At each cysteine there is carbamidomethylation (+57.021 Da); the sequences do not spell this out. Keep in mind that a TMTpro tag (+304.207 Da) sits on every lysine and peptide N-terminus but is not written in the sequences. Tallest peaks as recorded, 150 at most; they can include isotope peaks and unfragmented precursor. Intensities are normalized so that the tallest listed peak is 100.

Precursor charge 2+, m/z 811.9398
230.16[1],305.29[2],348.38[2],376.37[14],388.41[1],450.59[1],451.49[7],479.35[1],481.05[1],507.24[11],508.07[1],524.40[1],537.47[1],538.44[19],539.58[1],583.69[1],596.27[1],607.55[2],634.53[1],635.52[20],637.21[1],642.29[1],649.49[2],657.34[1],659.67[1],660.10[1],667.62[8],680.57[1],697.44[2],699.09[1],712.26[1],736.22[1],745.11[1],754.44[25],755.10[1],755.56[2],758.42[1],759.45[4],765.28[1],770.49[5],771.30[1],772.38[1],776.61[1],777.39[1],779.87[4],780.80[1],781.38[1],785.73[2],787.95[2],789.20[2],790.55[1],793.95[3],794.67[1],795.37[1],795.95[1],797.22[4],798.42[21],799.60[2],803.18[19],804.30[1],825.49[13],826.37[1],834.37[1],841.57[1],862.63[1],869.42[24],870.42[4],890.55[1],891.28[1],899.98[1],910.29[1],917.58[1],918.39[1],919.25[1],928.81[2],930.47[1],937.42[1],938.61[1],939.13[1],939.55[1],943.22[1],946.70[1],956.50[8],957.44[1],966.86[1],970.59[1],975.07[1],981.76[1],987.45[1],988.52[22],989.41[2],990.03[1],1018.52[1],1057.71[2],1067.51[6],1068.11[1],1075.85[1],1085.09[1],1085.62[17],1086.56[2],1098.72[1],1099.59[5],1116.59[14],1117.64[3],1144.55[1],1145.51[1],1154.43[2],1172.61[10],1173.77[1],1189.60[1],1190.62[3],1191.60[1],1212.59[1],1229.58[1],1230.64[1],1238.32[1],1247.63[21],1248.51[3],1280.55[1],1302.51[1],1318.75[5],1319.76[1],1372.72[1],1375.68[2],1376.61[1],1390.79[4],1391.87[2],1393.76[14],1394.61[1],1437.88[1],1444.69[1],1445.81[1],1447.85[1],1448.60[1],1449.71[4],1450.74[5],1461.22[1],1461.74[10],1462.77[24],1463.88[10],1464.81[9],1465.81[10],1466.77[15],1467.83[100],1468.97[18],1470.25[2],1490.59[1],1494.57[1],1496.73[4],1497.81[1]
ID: AMQYASESK (confidence 0.99)
Modifications: only the fixed ones | Calculated mass: 1621.8631 Da | Precursor error: +1.2 ppm | Explained intensity: 47% | Cleavages seen: 8 of 8 | Precursor neutral mass: 1621.865 Da | Termini: one end was not made by the enzyme
Peak identities: 348.38 = a1; 376.37 = b1; 451.49 = y1; 507.24 = b2; 508.07 = b2 iso1; 538.44 = y2; 539.58 = y2 iso1; 635.52 = b3; 649.49 = y3-H2O; 754.44 = y4; 770.49 = a4; 798.42 = b4; 799.60 = b4 iso1; 803.18 = precursor-H2O 2+; 825.49 = y5; 826.37 = y5 iso1; 869.42 = b5; 870.42 = b5 iso1; 956.50 = b6; 957.44 = b6 iso1; 988.52 = y6; 989.41 = y6 iso1; 1067.51 = b7-H2O; 1085.62 = b7; 1086.56 = b7 iso1; 1099.59 = y7-NH3; 1116.59 = y7; 1117.64 = y7 iso1; 1172.61 = b8; 1173.77 = b8 iso1; 1247.63 = y8; 1248.51 = y8 iso1

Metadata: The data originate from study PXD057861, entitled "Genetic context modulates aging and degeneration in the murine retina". Taxonomy: Mus musculus. Proteomics part of a multi-omics study of retinal aging across nine genetically diverse mouse strains (C57BL/6J, 129S1/SvImJ, NZO/HlLtJ, WSB/EiJ, CAST/EiJ, PWK/PhJ, NOD/ShiLtJ, A/J, BALB/cJ) at 4, 12 and 18+ months in both sexes. Retinal samples were randomized into TMTpro 16-plex multiplexes with a pooled carrier channel, so each run mixes strains and ages. The digestion used trypsin. Fragmentation by CID; spectra measured on Orbitrap Eclipse. The fragment scans are low resolution (about ±0.5 m/z).